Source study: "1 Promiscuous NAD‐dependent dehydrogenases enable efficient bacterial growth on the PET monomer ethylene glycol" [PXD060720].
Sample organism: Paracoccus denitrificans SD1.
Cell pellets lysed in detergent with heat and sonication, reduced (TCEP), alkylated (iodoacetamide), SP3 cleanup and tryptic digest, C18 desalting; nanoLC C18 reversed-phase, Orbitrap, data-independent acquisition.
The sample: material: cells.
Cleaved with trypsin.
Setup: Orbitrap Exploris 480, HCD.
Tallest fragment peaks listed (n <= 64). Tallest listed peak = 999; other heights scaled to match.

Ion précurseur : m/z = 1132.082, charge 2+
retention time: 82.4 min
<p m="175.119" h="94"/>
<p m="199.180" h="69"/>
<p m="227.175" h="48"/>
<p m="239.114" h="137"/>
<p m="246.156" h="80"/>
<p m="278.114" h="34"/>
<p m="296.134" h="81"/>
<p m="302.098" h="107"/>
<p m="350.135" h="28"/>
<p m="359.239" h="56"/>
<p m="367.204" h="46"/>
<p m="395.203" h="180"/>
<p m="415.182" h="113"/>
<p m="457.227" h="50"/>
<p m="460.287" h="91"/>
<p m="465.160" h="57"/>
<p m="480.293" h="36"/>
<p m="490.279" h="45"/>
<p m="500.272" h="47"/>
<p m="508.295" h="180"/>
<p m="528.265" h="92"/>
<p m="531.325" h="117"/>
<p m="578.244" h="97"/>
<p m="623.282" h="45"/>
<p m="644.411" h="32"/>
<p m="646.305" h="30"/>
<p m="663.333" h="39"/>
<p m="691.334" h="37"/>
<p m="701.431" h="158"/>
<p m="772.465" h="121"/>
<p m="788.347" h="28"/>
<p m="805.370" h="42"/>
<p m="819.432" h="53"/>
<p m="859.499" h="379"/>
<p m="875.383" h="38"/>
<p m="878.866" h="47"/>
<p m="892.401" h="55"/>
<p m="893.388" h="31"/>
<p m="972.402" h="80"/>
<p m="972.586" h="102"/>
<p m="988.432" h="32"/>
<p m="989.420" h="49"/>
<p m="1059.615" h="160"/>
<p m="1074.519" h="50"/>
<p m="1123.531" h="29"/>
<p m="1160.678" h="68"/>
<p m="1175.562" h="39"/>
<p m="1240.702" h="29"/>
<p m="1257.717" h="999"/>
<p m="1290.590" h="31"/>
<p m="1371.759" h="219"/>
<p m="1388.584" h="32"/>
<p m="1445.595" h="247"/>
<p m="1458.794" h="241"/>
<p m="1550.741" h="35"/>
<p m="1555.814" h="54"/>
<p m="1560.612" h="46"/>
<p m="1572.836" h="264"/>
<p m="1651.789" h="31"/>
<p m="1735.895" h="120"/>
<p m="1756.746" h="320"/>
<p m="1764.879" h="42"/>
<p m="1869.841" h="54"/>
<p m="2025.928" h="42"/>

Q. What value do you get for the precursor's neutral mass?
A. It comes to 2262.149 Da, via (m/z − 1.00728) × 2.

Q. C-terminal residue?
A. Residue: arginine (R).

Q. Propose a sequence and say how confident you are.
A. LIDDAYNSNPTSLSAGLATLAR - secure

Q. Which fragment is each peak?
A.
mz,ion
175.119,y1
246.156,y2
359.239,y3
460.287,y4
531.325,y5
644.411,y6
701.431,y7
772.465,y8
859.499,y9
972.586,y10
1059.615,y11
1257.717,y13
1371.759,y14
1458.794,y15
1572.836,y16
1735.895,y17
227.175,b2
457.227,b4
528.265,b5
691.334,b6
805.370,b7
892.401,b8
1240.702,y13-NH3
1555.814,y16-NH3
788.347,b7-NH3
875.383,b8-NH3
988.432,b9-H2O
989.420,b9-NH3
199.180,a2
500.272,a5
663.333,a6
278.114,int. YN
302.098,int. DDA
350.135,int. DAY
415.182,int. IDDA
465.160,int. DDAY
Another precursor seems to contribute: THGVLPVDGPFGDFSDDEGFR, charge 2, m/z 1132.52; its peaks: b2 239.114, b3 296.134, b4 395.203, y5 623.282, b8 819.432, y8 972.402, y13 1445.595, y16 1756.746, y19 2025.928